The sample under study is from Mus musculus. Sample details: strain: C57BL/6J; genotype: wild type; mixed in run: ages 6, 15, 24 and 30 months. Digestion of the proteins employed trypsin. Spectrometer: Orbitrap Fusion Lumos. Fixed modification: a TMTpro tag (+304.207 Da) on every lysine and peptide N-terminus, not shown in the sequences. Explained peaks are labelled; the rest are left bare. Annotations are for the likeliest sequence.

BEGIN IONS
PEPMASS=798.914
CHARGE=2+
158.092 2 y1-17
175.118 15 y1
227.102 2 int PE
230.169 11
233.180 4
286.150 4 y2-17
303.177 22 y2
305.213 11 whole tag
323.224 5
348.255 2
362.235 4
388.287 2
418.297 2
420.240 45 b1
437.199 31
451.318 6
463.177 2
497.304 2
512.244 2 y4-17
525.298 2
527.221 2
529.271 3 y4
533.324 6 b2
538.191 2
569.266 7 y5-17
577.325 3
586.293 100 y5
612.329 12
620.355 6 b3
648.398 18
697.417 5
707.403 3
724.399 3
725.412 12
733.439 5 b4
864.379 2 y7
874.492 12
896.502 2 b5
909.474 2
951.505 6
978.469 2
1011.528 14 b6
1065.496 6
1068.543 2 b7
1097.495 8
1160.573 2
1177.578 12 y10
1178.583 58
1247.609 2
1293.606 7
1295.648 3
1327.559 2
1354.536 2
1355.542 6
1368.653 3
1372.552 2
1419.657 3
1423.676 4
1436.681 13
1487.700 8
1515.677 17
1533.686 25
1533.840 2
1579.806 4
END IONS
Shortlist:
* N(deam)LSIYDGPEQR, firm
PTMs: deamidation on N1; Monoisotopic mass: 1595.8116 Da; Share of listed intensity explained: 44%; Backbone bonds with an ion: 9 of 10; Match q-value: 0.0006; Taxon: Mus musculus; Stretches of unproven order: P8-E9